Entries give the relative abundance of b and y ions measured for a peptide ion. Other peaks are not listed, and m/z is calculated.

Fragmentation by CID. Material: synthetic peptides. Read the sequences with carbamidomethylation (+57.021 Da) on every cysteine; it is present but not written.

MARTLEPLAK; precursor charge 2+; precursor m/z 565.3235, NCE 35
702.36 100 (b(6)), 428.29 70 (y(4)), 983.53 58 (b(9)), 912.50 44 (b(8)), 557.33 26 (y(5)), 335.71 22 (y(6)^2), 400.21 18 (b(7)^2), 492.27 16 (b(9)^2),
218.15 14 (y(2)), 460.23 8 (b(4)), 456.75 8 (b(8)^2), 771.46 8 (y(7)), 359.19 5 (b(3)), 499.80 5 (y(9)^2), 573.32 4 (b(5)), 670.41 3 (y(6)),
799.41 3 (b(7)), 331.23 3 (y(3)), 464.28 2 (y(8)^2), 927.56 2 (y(8)), 998.60 2 (y(9)), 386.23 2 (y(7)^2), 351.68 2 (b(6)^2), 279.17 1 (y(5)^2),
203.08 1 (b(2)), 287.16 1 (b(5)^2)

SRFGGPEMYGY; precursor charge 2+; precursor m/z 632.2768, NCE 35
1025.45 100 (b(9)), 541.74 98 (b(10)^2), 862.39 94 (b(8)), 513.23 53 (b(9)^2), 533.21 52 (y(4)), 402.17 46 (y(3)), 239.10 37 (y(2)), 1082.47 35 (b(10)),
731.35 30 (b(7)), 505.25 17 (b(5)), 1020.41 15 (y(9)), 431.70 11 (b(8)^2), 448.23 10 (b(4)), 759.30 10 (y(6)), 244.14 8 (b(2)), 816.32 8 (y(7)),
182.08 7 (y(1)), 873.34 6 (y(8)), 391.21 5 (b(3)), 602.30 5 (b(6)), 588.76 2 (y(10)^2), 662.25 2 (y(5)), 253.13 1 (b(5)^2), 1176.51 1 (y(10)),
366.18 1 (b(7)^2)

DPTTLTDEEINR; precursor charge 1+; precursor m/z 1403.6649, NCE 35
1288.64 100 (y(11)), 660.33 9 (y(5)), 1191.59 6 (y(10)), 531.29 1 (y(4)), 1090.54 1 (y(9)), 775.36 1 (y(6)), 1002.43 1 (b(9)), 989.49 1 (y(8)),
1115.51 1 (b(10)), 402.25 1 (y(3)), 1229.55 1 (b(11)), 876.41 1 (y(7)), 629.31 1 (b(6)), 873.38 1 (b(8)), 528.27 1 (b(5)), 744.34 1 (b(7))

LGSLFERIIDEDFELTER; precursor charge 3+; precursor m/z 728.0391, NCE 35
832.91 100 (y(13)^2), 832.91 100 (b(14)^2), 906.44 90 (y(14)^2), 518.29 75 (y(4)), 518.30 75 (b(5)), 647.34 72 (y(5)), 647.34 72 (b(6)), 1153.50 61 (y(9)),
694.86 59 (b(12)^2), 405.21 54 (y(3)), 794.40 45 (y(6)), 768.39 39 (y(12)^2), 768.39 39 (b(13)^2), 1006.50 36 (y(16)^2), 909.43 34 (y(7)), 889.45 33 (b(15)^2),
916.53 32 (b(8)), 572.82 26 (b(10)^2), 515.31 25 (b(9)^2), 1035.01 24 (y(17)^2), 637.34 23 (b(11)^2), 1029.61 19 (b(9)), 458.77 18 (b(8)^2), 1038.47 17 (y(8)),
939.98 16 (b(16)^2), 304.16 14 (y(2)), 803.44 12 (b(7)), 577.25 10 (y(9)^2), 633.80 10 (y(10)^2), 1266.58 8 (y(10)), 1144.64 8 (b(10)), 962.99 7 (y(15)^2),
690.34 7 (y(11)^2), 1388.71 5 (b(12)), 397.71 5 (y(6)^2), 371.23 5 (b(4)), 258.14 5 (b(3)), 1004.50 3 (b(17)^2), 1273.68 3 (b(11)), 402.22 2 (b(7)^2),
455.22 1 (y(7)^2), 1535.77 1 (y(12)), 1535.77 1 (b(13)), 1379.67 1 (y(11)), 324.17 1 (y(5)^2), 1664.81 1 (y(13)), 1664.82 1 (b(14))

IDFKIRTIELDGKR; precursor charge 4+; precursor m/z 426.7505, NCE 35
530.97 100 (y(13)^3), 558.82 22 (b(9)^2), 180.62 17 (y(3)^2), 600.86 14 (y(10)^2), 672.88 14 (b(11)^2), 294.68 13 (y(5)^2), 475.26 11 (y(4)), 229.12 10 (b(2)),
443.61 9 (y(11)^3), 175.12 7 (y(1)), 400.91 7 (y(10)^3), 238.13 6 (y(4)^2), 360.24 6 (y(3)), 544.31 3 (y(9)^2), 664.90 3 (y(11)^2), 387.24 3 (b(6)^2),
615.37 3 (b(10)^2), 363.21 2 (y(9)^3), 588.35 2 (y(5)), 410.58 2 (b(10)^3), 292.18 2 (b(7)^3), 504.28 2 (b(4)), 359.20 2 (y(6)^2), 376.19 2 (b(3)),
510.63 2 (b(13)^3), 415.74 1 (y(7)^2), 617.37 1 (b(5)), 717.39 1 (y(6)), 303.21 1 (y(2)), 466.26 1 (y(8)^2), 277.50 1 (y(7)^3), 309.19 1 (b(5)^2),
311.18 1 (y(8)^3), 738.44 1 (y(12)^2), 1116.64 1 (b(9)), 448.92 1 (b(11)^3), 329.87 1 (b(8)^3), 874.51 1 (b(7)), 159.09 1 (y(4)^3), 701.39 1 (b(12)^2),
152.11 1 (y(2)^2), 258.49 1 (b(6)^3), 987.60 1 (b(8)), 773.47 1 (b(6)), 830.47 1 (y(7)), 765.44 1 (b(13)^2), 931.52 1 (y(8)), 120.75 1 (y(3)^3)

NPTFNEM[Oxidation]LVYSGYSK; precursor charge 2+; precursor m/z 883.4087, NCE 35
704.33 100 (y(6)), 826.39 90 (y(14)^2), 1306.60 69 (y(11)), 541.26 48 (y(5)), 1453.67 44 (y(12)), 1063.51 44 (y(9)), 803.39 40 (y(7)), 1062.49 33 (b(9)),
777.86 29 (y(13)^2), 1192.56 26 (y(10)), 916.48 19 (y(8)), 454.23 17 (y(4)), 1225.56 15 (b(10)), 963.42 9 (b(8)), 703.30 9 (b(6)), 1554.71 9 (y(13)),
850.34 8 (b(7)), 1532.67 7 (b(13)), 1312.59 6 (b(11)), 653.80 6 (y(11)^2), 574.26 6 (b(5)), 727.34 6 (y(12)^2), 460.22 5 (b(4)), 1369.61 5 (b(12)),
313.15 4 (b(3)), 397.21 4 (y(3)), 1619.70 1 (b(14)), 402.20 1 (y(7)^2)

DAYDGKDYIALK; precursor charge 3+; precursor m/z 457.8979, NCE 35
593.31 100 (y(10)^2), 511.78 20 (y(9)^2), 187.07 6 (b(2)), 331.23 5 (y(3)), 444.32 3 (y(4)), 722.41 2 (y(6)), 304.19 2 (y(5)^2), 628.83 2 (y(11)^2),
350.13 1 (b(3)), 607.38 1 (y(5)), 465.16 1 (b(4)), 928.37 1 (b(8)), 260.20 1 (y(2)), 147.11 1 (y(1)), 222.66 1 (y(4)^2), 521.23 1 (b(9)^2),
522.18 1 (b(5)), 425.76 1 (y(7)^2), 765.30 1 (b(7)), 613.29 1 (b(11)^2), 383.16 1 (b(7)^2), 650.28 1 (b(6)), 325.64 1 (b(6)^2), 361.71 1 (y(6)^2),
166.12 1 (y(3)^2), 907.52 1 (y(8)), 1112.49 1 (b(10)), 1041.45 1 (b(9)), 850.50 1 (y(7))

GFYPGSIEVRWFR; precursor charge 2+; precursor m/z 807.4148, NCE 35
623.84 100 (y(10)^2), 763.44 55 (y(5)), 705.37 30 (y(11)^2), 1439.71 23 (b(12)), 508.27 21 (y(3)), 1246.67 18 (y(10)), 1106.56 14 (b(10)), 778.90 12 (y(12)^2),
546.80 6 (y(8)^2), 664.37 6 (y(4)), 722.35 5 (b(7)), 892.48 5 (y(6)), 851.39 5 (b(8)), 1149.62 5 (y(9)), 503.29 4 (y(7)^2), 609.27 4 (b(6)),
322.19 3 (y(2)), 1292.64 3 (b(11)), 1005.56 3 (y(7)), 1092.59 3 (y(8)), 575.31 2 (y(9)^2), 720.36 2 (b(12)^2), 950.46 2 (b(9)), 465.21 2 (b(4)),
1409.73 2 (y(11)), 522.23 2 (b(5)), 368.16 2 (b(3)), 446.74 1 (y(6)^2)

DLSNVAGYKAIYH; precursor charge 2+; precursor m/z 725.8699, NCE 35
922.48 100 (y(8)), 851.44 56 (y(7)), 611.81 39 (y(11)^2), 1132.60 37 (b(11)), 1295.66 34 (b(12)), 668.36 33 (y(12)^2), 529.26 25 (b(5)), 319.14 20 (y(2)),
631.36 18 (y(5)), 820.38 14 (b(8)), 1021.55 13 (y(9)), 568.30 13 (y(10)^2), 503.26 12 (y(4)), 794.42 11 (y(6)), 1019.52 9 (b(10)), 600.30 8 (b(6)),
511.28 7 (y(9)^2), 430.19 6 (b(4)), 432.22 6 (y(3)), 1222.62 5 (y(11)), 1135.59 5 (y(10)), 229.12 4 (b(2)), 657.32 3 (b(7)), 461.74 2 (y(8)^2),
316.15 2 (b(3)), 948.48 2 (b(9)), 648.34 1 (b(12)^2), 510.26 1 (b(10)^2), 426.22 1 (y(7)^2)

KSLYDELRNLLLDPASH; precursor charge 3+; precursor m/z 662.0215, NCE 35
787.43 100 (b(13)^2), 928.48 43 (y(16)^2), 411.20 40 (y(4)), 914.99 19 (b(16)^2), 871.48 13 (b(15)^2), 639.31 12 (y(6)), 673.38 11 (b(11)^2), 884.97 11 (y(15)^2),
624.86 9 (y(11)^2), 729.92 9 (b(12)^2), 828.42 9 (y(14)^2), 616.84 8 (b(10)^2), 689.38 8 (y(12)^2), 243.11 8 (y(2)), 526.23 7 (y(5)), 607.31 5 (b(5)),
736.35 5 (b(6)), 752.39 5 (y(7)), 568.31 3 (y(10)^2), 746.89 3 (y(13)^2), 560.29 2 (b(9)^2), 849.44 2 (b(7)), 503.27 2 (b(8)^2), 492.28 1 (b(4)),
835.96 1 (b(14)^2), 314.15 1 (y(3)), 979.52 1 (y(9)), 865.48 1 (y(8)), 490.26 1 (y(9)^2), 425.22 1 (b(7)^2), 1135.62 1 (y(10)), 329.22 1 (b(3)),
1005.54 1 (b(8)), 1232.66 1 (b(10)), 1345.75 1 (b(11)), 216.13 1 (b(2)), 1573.86 1 (b(13)), 1458.83 1 (b(12)), 1119.58 1 (b(9)), 433.24 1 (y(8)^2),
320.16 1 (y(6)^2), 1248.71 1 (y(11)), 304.16 1 (b(5)^2), 206.10 1 (y(4)^2)

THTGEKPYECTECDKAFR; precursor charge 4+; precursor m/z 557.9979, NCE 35
630.61 100 (y(15)^3), 658.27 96 (y(10)^2), 525.89 76 (y(12)^3), 526.23 76 (b(5)), 788.33 53 (y(12)^2), 239.11 32 (b(2)), 398.69 17 (y(6)^2), 513.74 14 (y(8)^2),
739.81 14 (y(11)^2), 751.37 13 (b(7)), 393.22 13 (y(3)), 636.35 12 (y(5)), 636.60 12 (b(16)^3), 522.24 11 (b(9)^2), 593.75 11 (y(9)^2), 521.32 10 (y(4)),
322.19 9 (y(2)), 568.59 9 (y(13)^3), 261.16 7 (y(4)^2), 493.54 6 (y(11)^3), 457.72 6 (b(8)^2), 340.16 6 (b(3)), 852.38 5 (y(13)^2), 318.68 5 (y(5)^2),
717.30 5 (b(12)^2), 654.32 5 (b(6)), 796.38 5 (y(6)), 685.62 5 (b(17)^3), 652.78 4 (b(11)^2), 797.32 3 (b(13)^2), 175.12 3 (y(1)), 945.41 3 (y(15)^2),
602.26 3 (b(10)^2), 463.21 3 (y(7)^2), 396.17 2 (y(9)^3), 854.83 2 (b(14)^2), 478.54 2 (b(12)^3), 439.19 2 (y(10)^3), 251.13 2 (b(7)^3), 925.42 2 (y(7)),
435.52 2 (b(11)^3), 611.60 2 (y(14)^3), 570.22 2 (b(14)^3), 309.14 1 (y(7)^3), 376.19 1 (b(7)^2), 342.83 1 (y(8)^3), 1026.47 1 (y(8)), 918.88 1 (b(15)^2),
397.18 1 (b(4)), 305.48 1 (b(8)^3), 954.40 1 (b(16)^2), 914.44 1 (b(8)), 266.13 1 (y(6)^3), 199.10 1 (b(4)^2), 1186.50 1 (y(9)), 263.62 1 (b(5)^2),
197.12 1 (y(3)^2), 218.78 1 (b(6)^3), 916.90 1 (y(14)^2), 1304.56 1 (b(11)), 1478.60 1 (y(11)), 1043.48 1 (b(9)), 1433.60 1 (b(12)), 1064.46 1 (y(17)^2),
1593.63 1 (b(13))

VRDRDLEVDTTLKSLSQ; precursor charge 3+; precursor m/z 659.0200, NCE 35
549.78 100 (b(9)^2), 707.37 57 (b(12)^2), 871.48 40 (b(15)^2), 321.67 39 (b(5)^2), 771.42 39 (b(13)^2), 914.99 26 (b(16)^2), 877.50 23 (y(8)), 610.82 19 (y(11)^2),
814.93 17 (b(14)^2), 371.20 15 (b(3)), 442.73 14 (b(7)^2), 234.11 12 (y(2)), 650.83 10 (b(11)^2), 802.93 9 (y(14)^2), 642.33 8 (b(5)), 1333.72 8 (y(12)),
860.44 7 (y(15)^2), 562.32 6 (y(5)), 776.45 5 (y(7)), 492.27 5 (b(8)^2), 527.30 5 (b(4)), 1098.55 5 (b(9)), 675.40 4 (y(6)), 992.53 4 (y(9)),
434.22 4 (y(4)), 546.30 4 (y(10)^2), 256.18 3 (b(2)), 1091.59 3 (y(10)), 884.46 2 (b(7)), 264.16 2 (b(4)^2), 378.21 2 (b(6)^2), 347.19 1 (y(3)),
755.42 1 (b(6)), 1220.64 1 (y(11)), 983.53 1 (b(8)), 1413.73 1 (b(12)), 338.21 1 (y(6)^2), 667.36 1 (y(12)^2), 938.49 1 (y(16)^2), 439.25 1 (y(8)^2),
1448.75 1 (y(13))

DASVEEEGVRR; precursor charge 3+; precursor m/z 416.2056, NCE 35
530.77 100 (y(9)^2), 437.72 29 (y(7)^2), 487.26 25 (y(8)^2), 487.31 25 (y(4)), 187.07 10 (b(2)), 373.17 5 (b(4)), 373.20 5 (y(6)^2), 274.10 3 (b(3)),
308.68 2 (y(5)^2), 244.16 1 (y(4)^2), 566.29 1 (y(10)^2), 175.12 1 (y(1)), 502.21 1 (b(5)), 430.29 1 (y(3)), 536.75 1 (b(10)^2), 631.26 1 (b(6)),
331.22 1 (y(2)), 616.35 1 (y(5)), 166.11 1 (y(2)^2), 760.30 1 (b(7)), 745.40 1 (y(6)), 817.32 1 (b(8)), 916.39 1 (b(9))

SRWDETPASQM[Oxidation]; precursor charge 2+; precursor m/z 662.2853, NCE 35
549.23 100 (y(5)), 775.34 96 (b(6)), 943.43 26 (b(8)), 674.29 22 (b(5)), 650.28 20 (y(6)), 1158.52 17 (b(10)), 381.14 14 (y(3)), 1030.46 13 (b(9)),
545.25 6 (b(4)), 1080.43 4 (y(9)), 294.11 4 (y(2)), 579.76 4 (b(10)^2), 244.14 2 (b(2)), 779.32 2 (y(7)), 430.22 2 (b(3)), 515.73 2 (b(9)^2),
452.18 2 (y(4)), 894.35 1 (y(8)), 872.39 1 (b(7)), 472.22 1 (b(8)^2), 618.77 1 (y(10)^2)